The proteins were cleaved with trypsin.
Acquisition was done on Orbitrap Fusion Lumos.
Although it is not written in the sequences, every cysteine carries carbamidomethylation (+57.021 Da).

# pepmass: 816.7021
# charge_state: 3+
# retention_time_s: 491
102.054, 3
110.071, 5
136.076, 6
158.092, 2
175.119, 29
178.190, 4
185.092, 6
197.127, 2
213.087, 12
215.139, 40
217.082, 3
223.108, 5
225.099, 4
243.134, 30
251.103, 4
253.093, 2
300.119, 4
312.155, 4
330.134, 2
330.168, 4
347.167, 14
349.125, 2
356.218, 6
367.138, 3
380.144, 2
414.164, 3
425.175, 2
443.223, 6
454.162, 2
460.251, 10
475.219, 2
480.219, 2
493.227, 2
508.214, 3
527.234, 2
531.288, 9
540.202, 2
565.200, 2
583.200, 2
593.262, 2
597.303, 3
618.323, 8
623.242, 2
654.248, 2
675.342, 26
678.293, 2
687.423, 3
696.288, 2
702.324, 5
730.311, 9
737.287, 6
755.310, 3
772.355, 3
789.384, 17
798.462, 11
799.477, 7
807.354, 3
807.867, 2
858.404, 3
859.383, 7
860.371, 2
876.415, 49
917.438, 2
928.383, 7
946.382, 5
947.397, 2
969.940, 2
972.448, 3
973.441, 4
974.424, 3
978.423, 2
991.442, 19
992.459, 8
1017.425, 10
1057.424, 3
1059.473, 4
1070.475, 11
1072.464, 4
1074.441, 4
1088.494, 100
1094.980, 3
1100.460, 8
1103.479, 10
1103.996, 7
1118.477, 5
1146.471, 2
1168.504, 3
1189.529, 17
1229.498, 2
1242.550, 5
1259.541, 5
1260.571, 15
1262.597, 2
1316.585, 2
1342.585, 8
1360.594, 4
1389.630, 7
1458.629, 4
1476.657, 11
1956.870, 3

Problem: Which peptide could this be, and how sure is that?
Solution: IESYLNDHSEATPDSNGSALGDR
Confidence: 99%

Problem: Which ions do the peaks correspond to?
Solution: y1 175.119, y3 347.167, y4 460.251, y5 531.288, y6 618.323, y7 675.342, y8 789.384, y9 876.415, y10 991.442, y11 1088.494, y12 1189.529, y13 1260.571, y14 1389.630, y15 1476.657, y16++ 807.354, y19++ 978.423, y21++ 1103.479, b2 243.134, b3 330.168, b4 493.227, b8 972.448, b9 1059.473, b11 1259.541, b12 1360.594, y1-NH3 158.092, y4-NH3 443.223, y8-NH3 772.355, y9-H2O 858.404, y9-NH3 859.383, y10-H2O 973.441, y10-NH3 974.424, y11-H2O 1070.475, y15-H2O 1458.629, y15-NH3++ 730.311, y19-NH3++ 969.940, y21-NH3++ 1094.980, b3-H2O 312.155, b4-H2O 475.219, b11-NH3 1242.550, b12-H2O 1342.585, a2 215.139, int(PD-CO) 185.092, int(PD) 213.087, int(ES) 217.082, int(SY-CO) 223.108, int(HS) 225.099, int(SY) 251.103, int(DH) 253.093, int(PDS) 300.119, int(NDH) 367.138, int(ESY) 380.144, int(PDSN) 414.164, int(HSEA) 425.175, int(LNDH) 480.219, imm(E) 102.054, imm(H) 110.071, imm(Y) 136.076

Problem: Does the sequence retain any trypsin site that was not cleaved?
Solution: None were missed.

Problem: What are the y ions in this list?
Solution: y1, y3, y4, y5, y6, y7, y8, y9, y10, y11, y12, y13, y14, y15, y16, y19 and y21.